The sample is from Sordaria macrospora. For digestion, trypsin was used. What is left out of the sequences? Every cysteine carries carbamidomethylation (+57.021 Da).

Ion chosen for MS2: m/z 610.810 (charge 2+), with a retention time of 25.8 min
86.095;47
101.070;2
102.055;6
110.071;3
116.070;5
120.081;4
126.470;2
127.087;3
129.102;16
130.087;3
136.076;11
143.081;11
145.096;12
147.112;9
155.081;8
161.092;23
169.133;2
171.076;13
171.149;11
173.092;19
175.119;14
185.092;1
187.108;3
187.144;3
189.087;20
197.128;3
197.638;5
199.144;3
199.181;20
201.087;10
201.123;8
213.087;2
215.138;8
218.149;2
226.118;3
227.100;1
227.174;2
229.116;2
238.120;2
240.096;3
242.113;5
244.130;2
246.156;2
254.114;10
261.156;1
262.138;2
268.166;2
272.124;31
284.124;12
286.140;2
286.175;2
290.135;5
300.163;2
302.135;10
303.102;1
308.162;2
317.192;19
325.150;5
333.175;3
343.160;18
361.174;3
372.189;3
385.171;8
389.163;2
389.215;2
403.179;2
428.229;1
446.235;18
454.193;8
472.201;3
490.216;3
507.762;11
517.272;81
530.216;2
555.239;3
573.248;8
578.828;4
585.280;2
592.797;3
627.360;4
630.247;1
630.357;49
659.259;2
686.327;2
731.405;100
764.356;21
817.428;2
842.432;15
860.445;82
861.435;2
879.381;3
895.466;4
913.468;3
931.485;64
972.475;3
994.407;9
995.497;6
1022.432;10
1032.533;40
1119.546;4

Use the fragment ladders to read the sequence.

Precursor m/z = 610.810, charge = 2+, neutral mass = 1219.605 Da.

y ladder (C-terminus first), start = water + proton (19.018):
y1 175.119: +156.101 = R
y2 246.156: +71.037 = A
y3 317.192: +71.036 = A
y4 446.235: +129.043 = E
y5 517.272: +71.037 = A
y6 630.357: +113.085 = L/I
y7 731.405: +101.048 = T
y8 860.445: +129.040 = E
y9 931.485: +71.040 = A
y10 1032.533: +101.048 = T
Subtract the last y ion from the whole peptide (MH+): 188.08 = perhaps G + M, or S + T (order unknown)

b ions: N-terminus first, starting mass one proton (1.007):
b2 189.087: +188.080 = perhaps G + M, or S + T (order unknown)
b3 290.135: +101.048 = T
b4 361.174: +71.039 = A
b5 490.216: +129.042 = E

Partial sequence: [gap 188.080]TAETLAEAAR. Leu and Ile weigh the same, so both are written L.

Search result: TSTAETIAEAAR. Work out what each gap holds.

TS accounts for the 188.080 gap (calc. 188.080).
Peptide mass: 1219.604 Da (calculated).

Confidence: 0.99
Fragment matches:
| m/z | ion |
|---|---|
| 86.095 | imm(L/I) |
| 102.055 | imm(E) |
| 143.081 | internal-AA |
| 145.096 | internal-TA-CO |
| 155.081 | internal-TA-H2O |
| 161.092 | a(2) |
| 171.076 | b(2)-H2O |
| 173.092 | internal-TA |
| 175.119 | y(1) |
| 187.144 | internal-TI-CO |
| 189.087 | b(2) |
| 197.128 | internal-TI-H2O |
| 201.087 | internal-AE |
| 215.138 | internal-TI |
| 246.156 | y(2) |
| 262.138 | a(3) |
| 268.166 | internal-TIA-H2O |
| 272.124 | b(3)-H2O |
| 284.124 | internal-TAE-H2O |
| 286.175 | internal-TIA |
| 290.135 | b(3) |
| 300.163 | y(3)-NH3 |
| 302.135 | internal-TAE |
| 317.192 | y(3) |
| 333.175 | a(4) |
| 343.160 | b(4)-H2O |
| 361.174 | b(4) |
| 403.179 | internal-TAET |
| 428.229 | y(4)-H2O |
| 446.235 | y(4) |
| 472.201 | b(5)-H2O |
| 490.216 | b(5) |
| 507.762 | y(10)-H2O++ |
| 517.272 | y(5) |
| 573.248 | b(6)-H2O |
| 630.357 | y(6) |
| 731.405 | y(7) |
| 842.432 | y(8)-H2O |
| 860.445 | y(8) |
| 913.468 | y(9)-H2O |
| 931.485 | y(9) |
| 1032.533 | y(10) |